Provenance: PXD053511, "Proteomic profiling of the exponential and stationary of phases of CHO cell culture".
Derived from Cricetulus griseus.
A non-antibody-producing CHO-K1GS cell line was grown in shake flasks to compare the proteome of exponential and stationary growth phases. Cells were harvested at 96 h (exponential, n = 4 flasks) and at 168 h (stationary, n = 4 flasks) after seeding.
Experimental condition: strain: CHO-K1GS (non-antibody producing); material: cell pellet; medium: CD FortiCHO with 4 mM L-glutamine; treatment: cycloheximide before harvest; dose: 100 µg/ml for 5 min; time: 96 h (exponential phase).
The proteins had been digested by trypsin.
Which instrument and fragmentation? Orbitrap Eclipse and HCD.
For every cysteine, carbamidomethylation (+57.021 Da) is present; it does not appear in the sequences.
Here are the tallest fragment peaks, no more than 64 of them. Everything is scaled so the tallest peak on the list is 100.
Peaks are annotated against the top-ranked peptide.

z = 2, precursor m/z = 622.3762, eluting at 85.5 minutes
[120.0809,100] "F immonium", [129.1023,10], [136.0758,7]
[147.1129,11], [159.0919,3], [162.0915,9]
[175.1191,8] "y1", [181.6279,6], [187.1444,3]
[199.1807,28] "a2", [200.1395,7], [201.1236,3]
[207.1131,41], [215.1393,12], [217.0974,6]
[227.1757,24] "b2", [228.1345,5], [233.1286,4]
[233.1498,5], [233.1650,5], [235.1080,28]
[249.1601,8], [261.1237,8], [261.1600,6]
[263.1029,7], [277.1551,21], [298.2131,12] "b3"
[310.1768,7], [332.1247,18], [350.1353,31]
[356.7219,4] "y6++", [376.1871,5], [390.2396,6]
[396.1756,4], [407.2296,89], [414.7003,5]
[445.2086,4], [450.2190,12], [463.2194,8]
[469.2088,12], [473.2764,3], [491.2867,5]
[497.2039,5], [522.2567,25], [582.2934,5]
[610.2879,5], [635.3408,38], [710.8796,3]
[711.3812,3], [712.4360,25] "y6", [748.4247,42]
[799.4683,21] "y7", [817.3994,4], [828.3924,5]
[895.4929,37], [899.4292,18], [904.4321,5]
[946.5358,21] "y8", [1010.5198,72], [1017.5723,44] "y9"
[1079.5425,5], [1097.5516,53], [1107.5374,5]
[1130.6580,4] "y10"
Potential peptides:
1. ILAFSPVIIDR: almost certain, 99%
Molecular formula: C59H98N14O15; Theoretical neutral mass: 1242.7336 Da; Intensity explained: 28%; Bonds covered: 6 of 10; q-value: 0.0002; Order not shown by the fragments: P6-D10
Probable co-eluting peptide: FSDFLLDPYK/2 at m/z 622.82, with y1 147.1129, b2 235.1080, y2 310.1768, b3 350.1353, y3 407.2296, b4 497.2039, y4 522.2567, b5 610.2879, y5 635.3408, y6 748.4247, y7 895.4929, y8 1010.5198, y9 1097.5516